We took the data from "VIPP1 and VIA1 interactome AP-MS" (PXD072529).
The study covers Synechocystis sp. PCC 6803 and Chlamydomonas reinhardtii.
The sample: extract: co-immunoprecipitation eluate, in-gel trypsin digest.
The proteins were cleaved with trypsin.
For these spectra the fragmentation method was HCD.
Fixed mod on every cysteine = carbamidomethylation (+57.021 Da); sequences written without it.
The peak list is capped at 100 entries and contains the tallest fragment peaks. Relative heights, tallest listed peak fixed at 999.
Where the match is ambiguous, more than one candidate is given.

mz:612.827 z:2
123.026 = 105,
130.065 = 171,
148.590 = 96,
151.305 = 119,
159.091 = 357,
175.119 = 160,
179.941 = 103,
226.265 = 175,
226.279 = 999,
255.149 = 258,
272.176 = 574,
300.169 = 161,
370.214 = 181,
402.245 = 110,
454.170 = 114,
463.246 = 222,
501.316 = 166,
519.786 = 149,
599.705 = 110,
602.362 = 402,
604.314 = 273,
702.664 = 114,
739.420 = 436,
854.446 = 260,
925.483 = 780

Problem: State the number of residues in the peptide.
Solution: Residues: 11.

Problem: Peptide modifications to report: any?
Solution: Negative.

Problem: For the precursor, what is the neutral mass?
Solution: 1223.639 Da, where the mass equals 2 times (m/z − 1.00728).

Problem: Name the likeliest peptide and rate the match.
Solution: WLADHTVGVAR [0.99]

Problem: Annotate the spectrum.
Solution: 159.09 [imm. W] | 175.12 [y1] | 272.18 [a2] | 300.17 [b2] | 370.21 [y7^2] | 402.25 [y4] | 463.25 [y9^2] | 501.32 [y5] | 519.79 [y10^2] | 602.36 [y6] | 604.31 [precursor-NH3^2] | 739.42 [y7] | 854.45 [y8] | 925.48 [y9]

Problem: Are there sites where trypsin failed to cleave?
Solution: No missed sites.

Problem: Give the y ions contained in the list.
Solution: y1, y4, y5, y6, y7, y8, y9 and y10.

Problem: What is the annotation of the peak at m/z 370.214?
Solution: The identity of the m/z 370.214 peak is y7^2: the last 7 residues (HTVGVAR), charge 2+.